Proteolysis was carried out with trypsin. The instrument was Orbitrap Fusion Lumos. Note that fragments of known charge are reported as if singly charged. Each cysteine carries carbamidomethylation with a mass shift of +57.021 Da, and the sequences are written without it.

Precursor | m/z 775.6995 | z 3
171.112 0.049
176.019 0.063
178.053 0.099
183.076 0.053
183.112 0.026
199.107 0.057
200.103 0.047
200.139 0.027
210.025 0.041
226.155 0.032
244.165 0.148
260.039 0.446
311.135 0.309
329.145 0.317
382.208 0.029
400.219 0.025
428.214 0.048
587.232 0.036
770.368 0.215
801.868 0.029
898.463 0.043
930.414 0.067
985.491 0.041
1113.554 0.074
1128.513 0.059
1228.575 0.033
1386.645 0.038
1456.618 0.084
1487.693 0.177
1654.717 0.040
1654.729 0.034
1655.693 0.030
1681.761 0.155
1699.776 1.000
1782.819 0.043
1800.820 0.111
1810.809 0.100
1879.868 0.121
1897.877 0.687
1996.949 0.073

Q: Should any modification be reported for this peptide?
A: No, none.

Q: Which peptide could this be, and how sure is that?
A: EAQVPTPDTGTDQSKPENGEPK (prob. 99%)

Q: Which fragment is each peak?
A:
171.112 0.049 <internal PT-CO>
176.019 0.063 <unknown>
178.053 0.099 <unknown>
183.076 0.053 <b_2-H2O>
183.112 0.026 <unknown>
199.107 0.057 <internal PT>
200.103 0.047 <internal AQ>
200.139 0.027 <unknown>
210.025 0.041 <unknown>
226.155 0.032 <y_2-H2O>
244.165 0.148 <y_2>
260.039 0.446 <unknown>
311.135 0.309 <b_3-H2O>
329.145 0.317 <b_3>
382.208 0.029 <unknown>
400.219 0.025 <a_4>
428.214 0.048 <b_4>
587.232 0.036 <internal PDTGTD>
770.368 0.215 <y_7>
801.868 0.029 <y_15^2+>
898.463 0.043 <y_8>
930.414 0.067 <unknown>
985.491 0.041 <y_9>
1113.554 0.074 <y_10>
1128.513 0.059 <unknown>
1228.575 0.033 <y_11>
1386.645 0.038 <y_13>
1456.618 0.084 <unknown>
1487.693 0.177 <y_14>
1654.717 0.040 <unknown>
1654.729 0.034 <unknown>
1655.693 0.030 <unknown>
1681.761 0.155 <y_16-H2O>
1699.776 1.000 <y_16>
1782.819 0.043 <y_17-H2O>
1800.820 0.111 <y_17>
1810.809 0.100 <unknown>
1879.868 0.121 <y_18-H2O>
1897.877 0.687 <y_18>
1996.949 0.073 <y_19>

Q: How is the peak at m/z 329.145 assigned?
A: The peak at m/z 329.145 comes from b_3, that is, the first 3 residues (EAQ), charge 1+.

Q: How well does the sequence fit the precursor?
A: Calculated m/z: 775.6995; error: -0.1 ppm.

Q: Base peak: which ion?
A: m/z 1699.776 = y_16; the last 16 residues (PDTGTDQSKPENGEPK), charge 1+.